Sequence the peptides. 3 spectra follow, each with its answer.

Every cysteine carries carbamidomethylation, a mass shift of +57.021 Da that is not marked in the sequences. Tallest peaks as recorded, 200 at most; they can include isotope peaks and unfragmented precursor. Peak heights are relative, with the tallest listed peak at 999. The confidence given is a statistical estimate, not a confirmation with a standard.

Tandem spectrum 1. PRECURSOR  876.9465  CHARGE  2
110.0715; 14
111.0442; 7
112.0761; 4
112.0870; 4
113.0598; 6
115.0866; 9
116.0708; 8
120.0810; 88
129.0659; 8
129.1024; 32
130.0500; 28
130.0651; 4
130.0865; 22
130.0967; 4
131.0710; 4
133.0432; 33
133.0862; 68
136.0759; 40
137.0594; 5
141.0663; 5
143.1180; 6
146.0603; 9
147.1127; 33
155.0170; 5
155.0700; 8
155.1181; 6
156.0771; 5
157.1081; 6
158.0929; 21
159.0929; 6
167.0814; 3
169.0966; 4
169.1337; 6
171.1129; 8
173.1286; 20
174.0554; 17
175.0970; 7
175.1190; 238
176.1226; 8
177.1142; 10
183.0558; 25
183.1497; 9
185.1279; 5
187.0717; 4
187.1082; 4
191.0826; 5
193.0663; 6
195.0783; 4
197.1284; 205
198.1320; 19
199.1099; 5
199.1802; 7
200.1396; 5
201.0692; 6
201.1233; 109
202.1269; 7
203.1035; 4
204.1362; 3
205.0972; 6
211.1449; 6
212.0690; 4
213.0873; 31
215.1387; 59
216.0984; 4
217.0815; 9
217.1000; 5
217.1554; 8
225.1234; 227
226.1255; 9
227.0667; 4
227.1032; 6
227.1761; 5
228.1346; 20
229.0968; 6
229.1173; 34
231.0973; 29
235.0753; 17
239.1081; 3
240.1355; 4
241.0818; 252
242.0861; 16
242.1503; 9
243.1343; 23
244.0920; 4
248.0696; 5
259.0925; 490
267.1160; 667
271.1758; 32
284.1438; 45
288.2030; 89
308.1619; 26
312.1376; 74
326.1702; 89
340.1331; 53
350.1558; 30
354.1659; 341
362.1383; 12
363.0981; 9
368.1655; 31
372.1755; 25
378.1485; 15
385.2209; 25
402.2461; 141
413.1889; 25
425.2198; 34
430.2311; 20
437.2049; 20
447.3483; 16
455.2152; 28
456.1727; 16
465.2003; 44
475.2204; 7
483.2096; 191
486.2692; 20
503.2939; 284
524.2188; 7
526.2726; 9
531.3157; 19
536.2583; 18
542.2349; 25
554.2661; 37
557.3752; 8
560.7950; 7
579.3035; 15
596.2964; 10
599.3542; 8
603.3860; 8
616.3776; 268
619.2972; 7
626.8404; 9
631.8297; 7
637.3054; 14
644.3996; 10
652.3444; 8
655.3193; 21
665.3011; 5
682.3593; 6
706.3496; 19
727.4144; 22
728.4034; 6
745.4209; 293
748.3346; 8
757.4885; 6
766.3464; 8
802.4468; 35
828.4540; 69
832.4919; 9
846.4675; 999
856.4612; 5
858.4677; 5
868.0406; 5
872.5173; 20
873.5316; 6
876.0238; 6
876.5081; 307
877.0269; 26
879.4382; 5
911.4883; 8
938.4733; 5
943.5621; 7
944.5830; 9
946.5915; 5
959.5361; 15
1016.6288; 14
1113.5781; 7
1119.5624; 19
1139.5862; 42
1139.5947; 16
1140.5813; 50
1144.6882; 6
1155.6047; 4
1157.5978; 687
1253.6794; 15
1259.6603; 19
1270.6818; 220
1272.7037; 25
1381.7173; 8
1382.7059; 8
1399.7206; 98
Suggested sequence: [-17.0265]-QLEELENLFQHLEK, probability 90%
PTMs: cyclisation to pyroglutamate on the N-terminus
Cleavages seen: 5 of 13
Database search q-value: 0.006
Measured neutral mass: 1751.878 Da
Fragment ions:
- 110.0715: immonium H
- 120.0810: immonium F
- 129.1024: y1-H2O
- 130.0865: y1-NH3
- 147.1127: y1
- 197.1284: a2
- 198.1320: a2 iso1
- 225.1234: b2
- 226.1255: b2 iso1
- 326.1702: a3
- 354.1659: b3
- 372.1755: int LEE
- 455.2152: a4
- 465.2003: b4-H2O
- 483.2096: b4
- 579.3035: y9²⁺
- 596.2964: b5
- 626.8404: y10-H2O²⁺
- 1139.5862: y9-H2O
- 1140.5813: y9-H2O iso1
- 1157.5978: y9
- 1270.6818: y10
- 1381.7173: y11-H2O
- 1382.7059: y11-NH3
- 1399.7206: y11

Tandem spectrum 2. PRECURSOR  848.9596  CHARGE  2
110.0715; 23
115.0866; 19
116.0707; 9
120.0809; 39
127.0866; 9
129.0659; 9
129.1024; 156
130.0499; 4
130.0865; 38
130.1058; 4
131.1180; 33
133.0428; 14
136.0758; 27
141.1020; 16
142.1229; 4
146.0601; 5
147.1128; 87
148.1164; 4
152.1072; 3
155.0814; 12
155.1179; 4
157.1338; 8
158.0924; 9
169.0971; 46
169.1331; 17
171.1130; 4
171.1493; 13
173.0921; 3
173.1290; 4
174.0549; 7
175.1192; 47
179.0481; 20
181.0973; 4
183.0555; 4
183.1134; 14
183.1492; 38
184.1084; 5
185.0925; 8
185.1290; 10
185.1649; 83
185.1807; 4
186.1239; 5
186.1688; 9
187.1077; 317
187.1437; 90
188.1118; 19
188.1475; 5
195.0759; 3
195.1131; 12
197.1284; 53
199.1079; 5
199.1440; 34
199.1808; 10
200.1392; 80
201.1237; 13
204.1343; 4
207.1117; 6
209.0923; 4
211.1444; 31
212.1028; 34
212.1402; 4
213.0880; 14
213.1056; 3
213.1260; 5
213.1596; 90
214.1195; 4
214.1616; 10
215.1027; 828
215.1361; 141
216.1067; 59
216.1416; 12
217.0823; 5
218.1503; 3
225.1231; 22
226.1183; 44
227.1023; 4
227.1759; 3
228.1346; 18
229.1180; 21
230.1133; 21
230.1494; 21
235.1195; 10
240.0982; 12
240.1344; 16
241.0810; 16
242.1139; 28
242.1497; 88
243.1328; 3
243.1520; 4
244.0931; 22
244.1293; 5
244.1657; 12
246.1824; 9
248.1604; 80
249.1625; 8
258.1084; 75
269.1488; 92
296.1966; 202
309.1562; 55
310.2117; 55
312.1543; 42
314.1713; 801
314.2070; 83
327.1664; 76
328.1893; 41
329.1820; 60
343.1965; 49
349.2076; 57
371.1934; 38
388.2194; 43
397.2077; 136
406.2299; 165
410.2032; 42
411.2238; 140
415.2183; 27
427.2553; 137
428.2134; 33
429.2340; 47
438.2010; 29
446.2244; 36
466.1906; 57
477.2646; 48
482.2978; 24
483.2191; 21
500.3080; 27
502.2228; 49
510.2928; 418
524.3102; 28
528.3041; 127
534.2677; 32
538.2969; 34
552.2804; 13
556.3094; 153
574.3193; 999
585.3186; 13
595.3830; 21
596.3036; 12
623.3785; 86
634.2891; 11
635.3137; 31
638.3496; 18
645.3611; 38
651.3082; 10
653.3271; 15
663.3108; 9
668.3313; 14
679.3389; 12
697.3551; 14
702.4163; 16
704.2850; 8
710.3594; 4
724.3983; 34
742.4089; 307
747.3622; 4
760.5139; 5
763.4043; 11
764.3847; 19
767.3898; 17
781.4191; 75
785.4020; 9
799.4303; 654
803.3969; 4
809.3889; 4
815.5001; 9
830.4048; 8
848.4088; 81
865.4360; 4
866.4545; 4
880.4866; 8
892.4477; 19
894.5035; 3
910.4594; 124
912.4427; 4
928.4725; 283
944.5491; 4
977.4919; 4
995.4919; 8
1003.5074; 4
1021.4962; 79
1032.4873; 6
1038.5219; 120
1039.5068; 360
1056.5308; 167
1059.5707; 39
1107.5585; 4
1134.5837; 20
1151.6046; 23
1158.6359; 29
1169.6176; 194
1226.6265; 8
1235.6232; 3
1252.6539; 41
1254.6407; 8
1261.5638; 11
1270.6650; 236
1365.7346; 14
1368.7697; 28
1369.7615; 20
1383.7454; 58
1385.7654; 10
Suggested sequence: DVVLTIQEGPAPAGTTK, probability 99%
PTMs: none
Cleavages seen: 15 of 16
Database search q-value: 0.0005
Measured neutral mass: 1695.905 Da
Fragment ions:
- 127.0866: int GP-CO
- 129.0659: int AG
- 129.1024: y1-H2O
- 130.0865: y1-NH3
- 130.1058: y1-H2O iso1
- 141.1020: int PA-CO
- 147.1128: y1
- 148.1164: y1 iso1
- 155.0814: int GP
- 169.0971: int PA
- 171.1493: int VV-CO
- 185.1649: int VL-CO
- 186.1688: int VL-CO iso1
- 187.1077: a2
- 188.1118: a2 iso1
- 199.1440: int VV
- 212.1028: int AGT-H2O
- 213.1056: int AGT-H2O iso1
- 213.1596: int VL
- 214.1616: int VL iso1
- 215.1027: b2
- 216.1067: b2 iso1
- 226.1183: int GPA
- 230.1133: int AGT
- 230.1494: y2-H2O
- 240.0982: int QE-H2O
- 240.1344: int APA
- 242.1497: int IQ
- 243.1520: int IQ iso1
- 248.1604: y2
- 249.1625: y2 iso1
- 258.1084: int QE
- 296.1966: int VLT-H2O
- 314.1713: b3
- 314.2070: int VLT
- 327.1664: int PAGT
- 343.1965: int TIQ
- 349.2076: y3
- 371.1934: int IQE
- 388.2194: y4-H2O
- 406.2299: y4
- 427.2553: b4
- 428.2134: int IQEG
- 477.2646: y5
- 500.3080: a5
- 510.2928: b5-H2O
- 528.3041: b5
- 556.3094: y6-H2O
- 574.3193: y6
- 623.3785: b6-H2O
- 645.3611: y7
- 724.3983: y8-H2O
- 742.4089: y8
- 781.4191: y9-H2O
- 799.4303: y9
- 910.4594: y10-H2O
- 928.4725: y10
- 1038.5219: y11-H2O
- 1039.5068: y11-NH3
- 1056.5308: y11
- 1151.6046: y12-H2O
- 1169.6176: y12
- 1252.6539: y13-H2O
- 1270.6650: y13
- 1365.7346: y14-H2O
- 1383.7454: y14

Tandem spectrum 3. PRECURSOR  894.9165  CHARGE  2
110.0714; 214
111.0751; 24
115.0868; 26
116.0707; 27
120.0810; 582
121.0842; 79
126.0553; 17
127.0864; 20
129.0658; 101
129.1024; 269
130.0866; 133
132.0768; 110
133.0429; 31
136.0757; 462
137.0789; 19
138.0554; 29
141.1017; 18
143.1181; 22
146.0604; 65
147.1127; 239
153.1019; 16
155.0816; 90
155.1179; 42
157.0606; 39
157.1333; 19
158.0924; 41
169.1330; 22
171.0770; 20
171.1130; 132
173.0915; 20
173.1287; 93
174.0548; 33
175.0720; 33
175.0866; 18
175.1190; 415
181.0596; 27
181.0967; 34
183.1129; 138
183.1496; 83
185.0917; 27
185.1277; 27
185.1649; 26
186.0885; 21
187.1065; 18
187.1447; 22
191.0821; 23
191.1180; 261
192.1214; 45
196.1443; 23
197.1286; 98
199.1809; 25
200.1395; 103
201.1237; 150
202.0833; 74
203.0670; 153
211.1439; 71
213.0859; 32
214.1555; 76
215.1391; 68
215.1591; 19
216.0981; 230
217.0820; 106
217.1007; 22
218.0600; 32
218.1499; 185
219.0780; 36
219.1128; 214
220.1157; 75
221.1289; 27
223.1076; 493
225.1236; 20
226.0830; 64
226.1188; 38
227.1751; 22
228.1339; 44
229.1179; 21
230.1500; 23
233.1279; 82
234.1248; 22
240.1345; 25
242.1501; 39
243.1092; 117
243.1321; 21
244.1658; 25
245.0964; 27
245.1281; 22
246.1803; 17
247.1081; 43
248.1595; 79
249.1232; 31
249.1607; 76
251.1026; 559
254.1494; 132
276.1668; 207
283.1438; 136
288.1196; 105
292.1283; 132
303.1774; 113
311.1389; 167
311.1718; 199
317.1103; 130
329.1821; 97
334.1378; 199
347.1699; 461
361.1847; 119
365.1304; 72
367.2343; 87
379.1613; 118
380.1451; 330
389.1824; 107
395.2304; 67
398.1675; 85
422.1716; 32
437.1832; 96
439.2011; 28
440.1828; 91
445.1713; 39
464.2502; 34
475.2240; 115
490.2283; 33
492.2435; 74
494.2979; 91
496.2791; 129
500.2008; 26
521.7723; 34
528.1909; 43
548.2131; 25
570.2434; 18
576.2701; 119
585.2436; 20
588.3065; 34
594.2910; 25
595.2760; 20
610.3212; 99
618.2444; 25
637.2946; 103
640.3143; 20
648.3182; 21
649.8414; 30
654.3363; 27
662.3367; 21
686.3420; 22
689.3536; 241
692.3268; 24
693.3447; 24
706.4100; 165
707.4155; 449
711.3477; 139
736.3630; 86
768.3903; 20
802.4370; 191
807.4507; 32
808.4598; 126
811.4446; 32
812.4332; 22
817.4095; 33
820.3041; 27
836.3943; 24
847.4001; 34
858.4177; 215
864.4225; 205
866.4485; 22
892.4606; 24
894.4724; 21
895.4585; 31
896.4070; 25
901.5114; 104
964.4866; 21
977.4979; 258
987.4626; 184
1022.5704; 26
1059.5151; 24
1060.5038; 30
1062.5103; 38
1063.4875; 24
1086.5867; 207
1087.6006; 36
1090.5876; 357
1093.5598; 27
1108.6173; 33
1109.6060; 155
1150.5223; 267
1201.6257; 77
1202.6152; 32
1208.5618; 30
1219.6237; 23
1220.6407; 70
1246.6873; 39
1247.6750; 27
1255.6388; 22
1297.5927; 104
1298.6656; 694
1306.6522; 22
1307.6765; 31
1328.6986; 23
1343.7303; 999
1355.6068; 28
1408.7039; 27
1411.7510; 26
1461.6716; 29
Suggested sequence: LSQYFYEFGCYIAK, probability 99%
PTMs: only the fixed ones
Cleavages seen: 10 of 13
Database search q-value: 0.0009
Measured neutral mass: 1787.818 Da
Fragment ions:
- 120.0810: immonium F
- 121.0842: immonium F iso1
- 129.1024: y1-H2O
- 130.0866: y1-NH3
- 133.0429: immonium C(cam)
- 136.0757: immonium Y
- 137.0789: immonium Y iso1
- 147.1127: y1
- 173.1287: a2
- 183.1129: b2-H2O
- 200.1395: y2-H2O
- 201.1237: b2
- 218.1499: y2
- 311.1718: b3-H2O
- 329.1821: b3
- 334.1378: int EFG
- 365.1304: int FGC
- 379.1613: int SQY
- 422.1716: int FYE-H2O
- 437.1832: int CYI
- 439.2011: int QYF
- 440.1828: int FYE
- 464.2502: a4
- 492.2435: b4
- 494.2979: y4
- 528.1909: int FGCY
- 711.3477: y6
- 858.4177: y7
- 987.4626: y8
- 1150.5223: y9
- 1297.5927: y10

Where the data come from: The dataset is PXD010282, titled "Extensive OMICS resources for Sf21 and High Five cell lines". Species listed for the study: Spodoptera frugiperda and Trichoplusia ni. Digest: trypsin. Processing: isotope clusters collapsed and converted to charge 1; other peaks left as measured.